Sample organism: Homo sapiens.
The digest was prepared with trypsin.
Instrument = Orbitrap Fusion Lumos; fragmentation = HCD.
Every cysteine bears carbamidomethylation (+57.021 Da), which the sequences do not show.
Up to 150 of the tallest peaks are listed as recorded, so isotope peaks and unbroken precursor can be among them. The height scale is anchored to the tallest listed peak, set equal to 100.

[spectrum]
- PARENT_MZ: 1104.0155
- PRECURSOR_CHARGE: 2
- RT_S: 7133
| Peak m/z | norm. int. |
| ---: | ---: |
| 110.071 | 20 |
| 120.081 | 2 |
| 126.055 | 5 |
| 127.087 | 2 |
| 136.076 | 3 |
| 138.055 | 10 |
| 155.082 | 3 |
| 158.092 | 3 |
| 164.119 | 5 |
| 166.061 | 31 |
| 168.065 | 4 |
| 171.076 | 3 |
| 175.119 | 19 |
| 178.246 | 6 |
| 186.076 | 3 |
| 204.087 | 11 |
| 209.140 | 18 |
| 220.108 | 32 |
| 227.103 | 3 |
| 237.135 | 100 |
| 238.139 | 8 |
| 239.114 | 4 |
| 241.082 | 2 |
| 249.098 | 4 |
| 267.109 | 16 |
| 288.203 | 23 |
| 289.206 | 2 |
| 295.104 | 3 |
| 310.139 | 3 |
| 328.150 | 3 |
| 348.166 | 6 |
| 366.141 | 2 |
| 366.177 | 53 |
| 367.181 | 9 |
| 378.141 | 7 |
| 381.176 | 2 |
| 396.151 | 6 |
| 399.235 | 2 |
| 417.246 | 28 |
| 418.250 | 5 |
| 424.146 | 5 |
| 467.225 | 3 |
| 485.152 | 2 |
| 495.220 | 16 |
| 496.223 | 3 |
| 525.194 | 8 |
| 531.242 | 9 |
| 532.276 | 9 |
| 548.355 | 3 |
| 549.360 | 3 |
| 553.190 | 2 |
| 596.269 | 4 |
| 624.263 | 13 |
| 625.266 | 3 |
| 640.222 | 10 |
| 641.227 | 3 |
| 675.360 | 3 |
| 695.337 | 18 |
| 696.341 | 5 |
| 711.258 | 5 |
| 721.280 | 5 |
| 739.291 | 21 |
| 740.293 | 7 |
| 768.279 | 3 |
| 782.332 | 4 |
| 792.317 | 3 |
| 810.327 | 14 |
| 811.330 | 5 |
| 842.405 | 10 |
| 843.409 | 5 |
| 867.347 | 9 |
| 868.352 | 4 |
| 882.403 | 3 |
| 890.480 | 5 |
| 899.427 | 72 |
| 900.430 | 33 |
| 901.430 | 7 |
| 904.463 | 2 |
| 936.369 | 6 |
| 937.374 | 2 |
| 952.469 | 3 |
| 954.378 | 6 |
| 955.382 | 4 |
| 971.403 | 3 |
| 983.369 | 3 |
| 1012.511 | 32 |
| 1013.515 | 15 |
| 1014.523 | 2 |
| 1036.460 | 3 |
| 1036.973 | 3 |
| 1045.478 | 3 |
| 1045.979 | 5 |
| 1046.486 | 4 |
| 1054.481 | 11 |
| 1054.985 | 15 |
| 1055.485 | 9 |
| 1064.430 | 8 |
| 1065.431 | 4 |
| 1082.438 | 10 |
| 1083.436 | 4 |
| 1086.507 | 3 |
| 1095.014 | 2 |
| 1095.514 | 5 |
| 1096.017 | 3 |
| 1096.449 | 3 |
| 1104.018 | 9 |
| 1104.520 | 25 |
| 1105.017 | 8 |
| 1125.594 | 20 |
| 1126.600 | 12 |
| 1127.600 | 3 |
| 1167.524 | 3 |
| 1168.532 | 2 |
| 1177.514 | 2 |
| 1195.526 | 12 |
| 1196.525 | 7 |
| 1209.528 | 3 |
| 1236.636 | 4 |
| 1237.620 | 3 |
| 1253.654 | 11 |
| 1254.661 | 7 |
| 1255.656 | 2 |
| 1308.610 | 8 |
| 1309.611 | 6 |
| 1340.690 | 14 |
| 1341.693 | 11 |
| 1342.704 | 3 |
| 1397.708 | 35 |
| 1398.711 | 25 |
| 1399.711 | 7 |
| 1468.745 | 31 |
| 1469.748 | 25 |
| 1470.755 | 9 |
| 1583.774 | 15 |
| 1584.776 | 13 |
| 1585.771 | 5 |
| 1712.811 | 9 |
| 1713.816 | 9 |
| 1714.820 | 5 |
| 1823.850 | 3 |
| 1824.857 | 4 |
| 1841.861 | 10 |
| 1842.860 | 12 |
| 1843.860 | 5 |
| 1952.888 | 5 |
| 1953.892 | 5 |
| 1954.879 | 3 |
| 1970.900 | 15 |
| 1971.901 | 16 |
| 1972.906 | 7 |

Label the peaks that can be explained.
237.135 → b2
899.427 → y7
366.177 → b3
1397.708 → y12
900.430 → y7 13C
1012.511 → y8
1468.745 → y13
417.246 → y3
1469.748 → y13 13C
1398.711 → y12 13C
288.203 → y2
739.291 → b6
1125.594 → y9
110.071 → imm(H)
175.119 → y1
209.140 → a2
695.337 → y5
267.109 → int(HE)
495.220 → b4
1971.901 → y17 13C
1583.774 → y14
1054.985 → y18²⁺ 13C
1970.900 → y17
1013.515 → y8 13C
1340.690 → y11
810.327 → b7
1584.776 → y14 13C
624.263 → b5
1195.526 → b11
1126.600 → y9 13C
1842.860 → y16 13C
1054.481 → y18²⁺
1253.654 → y10
1341.693 → y11 13C
842.405 → y6
1841.861 → y16
1082.438 → b10
1712.811 → y15
1055.485 → y18²⁺ 13C2
1104.018 → precursor²⁺
1713.816 → y15 13C
867.347 → b8
532.276 → y4
367.181 → b3 13C
1470.755 → y13 13C2
1064.430 → b10-H2O
525.194 → int(HEEE)
238.139 → b2 13C
1308.610 → b12
1399.711 → y12 13C2
1196.525 → b11 13C
740.293 → b6 13C
378.141 → int(HEE-H2O)
1972.906 → y17 13C2
901.430 → y7 13C2
1254.661 → y10 13C
1309.611 → b12 13C
396.151 → int(HEE)
954.378 → b9
348.166 → b3-H2O
936.369 → b9-H2O
811.330 → b7 13C
1095.514 → precursor-NH3²⁺
1953.892 → y17-H2O 13C
843.409 → y6 13C
1843.860 → y16 13C2
418.250 → y3 13C
1585.771 → y14 13C2
1045.979 → y18-NH3²⁺
721.280 → b6-H2O
1714.820 → y15 13C2
1952.888 → y17-H2O
696.341 → y5 13C
1083.436 → b10 13C
239.114 → int(HE-CO)
1236.636 → y10-NH3
1065.431 → b10-H2O 13C
249.098 → int(HE-H2O)
596.269 → a5
955.382 → b9 13C
1046.486 → y18-NH3²⁺ 13C
868.352 → b8 13C
782.332 → a7
1824.857 → y16-H2O 13C
882.403 → y7-NH3
467.225 → a4
1045.478 → y18-H2O²⁺
792.317 → b7-H2O
625.266 → b5 13C
1096.017 → precursor-NH3²⁺ 13C
1823.850 → y16-H2O
1342.704 → y11 13C2
1167.524 → a11
158.092 → y1-NH3
1127.600 → y9 13C2
136.076 → imm(Y)
496.223 → b4 13C
120.081 → imm(F)
1177.514 → b11-H2O
1255.656 → y10 13C2
937.374 → b9-H2O 13C
289.206 → y2 13C
1095.014 → precursor-H2O²⁺
399.235 → y3-H2O
1014.523 → y8 13C2
1168.532 → a11 13C

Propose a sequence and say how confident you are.
VHEEEDAGSQLIGFYDEIR, probability 0.99

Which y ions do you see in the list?
y1, y2, y3, y4, y5, y6, y7, y8, y9, y10, y11, y12, y13, y14, y15, y16, y17 and y18.

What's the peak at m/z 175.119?
m/z 175.119 corresponds to y1, i.e. the last residue (R), charge 1+.

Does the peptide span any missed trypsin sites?
The peptide contains none.

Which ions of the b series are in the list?
b2, b3, b4, b5, b6, b7, b8, b9, b10, b11 and b12.